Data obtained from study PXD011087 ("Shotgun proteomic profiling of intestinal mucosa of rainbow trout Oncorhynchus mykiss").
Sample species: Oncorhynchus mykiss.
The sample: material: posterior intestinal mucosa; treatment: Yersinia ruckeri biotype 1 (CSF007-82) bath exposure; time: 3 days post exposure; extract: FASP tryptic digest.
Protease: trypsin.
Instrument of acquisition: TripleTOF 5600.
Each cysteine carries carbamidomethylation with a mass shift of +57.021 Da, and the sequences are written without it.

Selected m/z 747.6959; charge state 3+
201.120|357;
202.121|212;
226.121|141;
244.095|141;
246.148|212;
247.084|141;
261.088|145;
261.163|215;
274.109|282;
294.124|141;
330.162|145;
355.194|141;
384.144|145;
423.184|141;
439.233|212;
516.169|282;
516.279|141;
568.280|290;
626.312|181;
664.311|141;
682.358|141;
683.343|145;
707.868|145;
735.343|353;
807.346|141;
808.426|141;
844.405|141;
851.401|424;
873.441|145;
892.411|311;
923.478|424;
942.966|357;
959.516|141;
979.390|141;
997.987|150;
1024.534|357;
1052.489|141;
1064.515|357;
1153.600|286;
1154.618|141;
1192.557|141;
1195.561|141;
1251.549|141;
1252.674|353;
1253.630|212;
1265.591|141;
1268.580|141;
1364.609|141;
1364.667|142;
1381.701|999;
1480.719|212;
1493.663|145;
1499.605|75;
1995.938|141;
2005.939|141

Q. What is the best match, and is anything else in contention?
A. IDQTGDMVEVETLNKETYR
Probability: 99%

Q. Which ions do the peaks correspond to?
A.
m/z 439.23: y3
m/z 568.28: y4
m/z 1024.53: y8
m/z 1153.60: y9
m/z 1252.67: y10
m/z 1381.70: y11
m/z 942.97: y16(2+)
m/z 1064.52: y18(2+)
m/z 1364.67: y11-NH3
m/z 682.36: y11-H2O(2+)
m/z 1995.94: y17-NH3
m/z 997.99: y17-H2O(2+)
m/z 201.12: a2
m/z 274.11: internal TGD

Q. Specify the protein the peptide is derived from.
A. Amine oxidase (GSONMT00032668001, A0A060XVH7), residues 133 to 151; it is shared, with other genes numbering 1.

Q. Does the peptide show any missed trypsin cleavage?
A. missed=1; after K15.

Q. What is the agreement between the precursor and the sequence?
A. Since the calculated m/z is 747.6950, the error works out to +1.2 ppm.

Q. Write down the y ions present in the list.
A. y3, y4, y8, y9, y10, y11, y16 and y18.